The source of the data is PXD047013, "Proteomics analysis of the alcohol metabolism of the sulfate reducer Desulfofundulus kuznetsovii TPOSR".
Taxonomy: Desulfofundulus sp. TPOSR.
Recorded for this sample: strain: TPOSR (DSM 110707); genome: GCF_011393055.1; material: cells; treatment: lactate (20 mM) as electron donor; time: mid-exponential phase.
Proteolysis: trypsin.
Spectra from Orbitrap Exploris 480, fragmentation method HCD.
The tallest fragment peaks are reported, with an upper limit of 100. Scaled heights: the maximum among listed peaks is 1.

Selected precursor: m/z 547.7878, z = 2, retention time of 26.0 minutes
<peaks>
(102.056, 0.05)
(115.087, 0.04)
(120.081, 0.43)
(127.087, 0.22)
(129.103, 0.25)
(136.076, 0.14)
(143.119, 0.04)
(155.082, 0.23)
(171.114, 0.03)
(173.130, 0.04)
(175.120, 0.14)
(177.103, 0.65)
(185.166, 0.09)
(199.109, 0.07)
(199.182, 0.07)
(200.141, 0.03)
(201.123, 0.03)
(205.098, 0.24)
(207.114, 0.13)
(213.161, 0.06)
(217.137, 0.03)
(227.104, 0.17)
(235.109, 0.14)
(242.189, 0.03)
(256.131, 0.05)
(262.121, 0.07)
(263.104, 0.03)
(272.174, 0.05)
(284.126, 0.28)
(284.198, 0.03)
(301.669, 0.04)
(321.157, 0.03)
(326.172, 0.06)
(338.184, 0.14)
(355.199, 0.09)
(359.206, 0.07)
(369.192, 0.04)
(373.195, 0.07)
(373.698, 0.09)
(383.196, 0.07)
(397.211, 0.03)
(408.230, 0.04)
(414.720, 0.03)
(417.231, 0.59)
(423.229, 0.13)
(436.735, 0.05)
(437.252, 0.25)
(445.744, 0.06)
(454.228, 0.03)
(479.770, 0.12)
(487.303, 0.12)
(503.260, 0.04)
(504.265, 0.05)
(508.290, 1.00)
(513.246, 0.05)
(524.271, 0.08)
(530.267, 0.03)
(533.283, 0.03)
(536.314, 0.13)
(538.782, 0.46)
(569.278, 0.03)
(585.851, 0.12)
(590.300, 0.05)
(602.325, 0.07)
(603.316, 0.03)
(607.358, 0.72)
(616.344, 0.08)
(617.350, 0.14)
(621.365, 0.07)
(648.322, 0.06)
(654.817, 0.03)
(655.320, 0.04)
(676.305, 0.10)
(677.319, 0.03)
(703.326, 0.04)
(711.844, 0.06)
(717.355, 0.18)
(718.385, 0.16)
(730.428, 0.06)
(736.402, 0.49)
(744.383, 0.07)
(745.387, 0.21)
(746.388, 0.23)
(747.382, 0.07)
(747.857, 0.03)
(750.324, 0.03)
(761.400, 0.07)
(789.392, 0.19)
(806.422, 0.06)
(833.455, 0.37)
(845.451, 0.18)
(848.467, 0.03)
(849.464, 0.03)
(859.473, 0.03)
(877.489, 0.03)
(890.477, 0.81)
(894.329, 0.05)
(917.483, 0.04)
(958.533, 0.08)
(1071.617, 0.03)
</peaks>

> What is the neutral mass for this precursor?
(m/z − 1.00728) × 2 = 1093.561 Da.

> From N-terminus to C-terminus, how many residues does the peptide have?
Residue count: 10.

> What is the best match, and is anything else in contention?
GFGPEVAVYR
Match probability: 99%
Next best: none

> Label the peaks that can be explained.
y1 175.12 | y2 338.18 | y3 437.25 | y4 508.29 | y5 607.36 | y6 736.40 | y7 833.46 | y7^2 417.23 | y8 890.48 | y8^2 445.74 | b2 205.10 | b3 262.12 | y2-NH3 321.16 | y6-H2O 718.39 | y7-H2O^2 408.23 | y8-H2O^2 436.74 | b6-H2O 569.28 | a2 177.10 | prec-H2O^2 538.78 | int. GP-CO 127.09 | int. VA-CO 143.12 | int. GP 155.08 | int. VA 171.11 | int. PE-CO 199.11 | int. PE 227.10 | int. GPE 284.13 | int. PEV 326.17 | int. GPEV 383.20 | int. PEVA 397.21 | immonium E 102.06 | immonium F 120.08 | immonium Y 136.08

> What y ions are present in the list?
y1, y2, y3, y4, y5, y6, y7 and y8.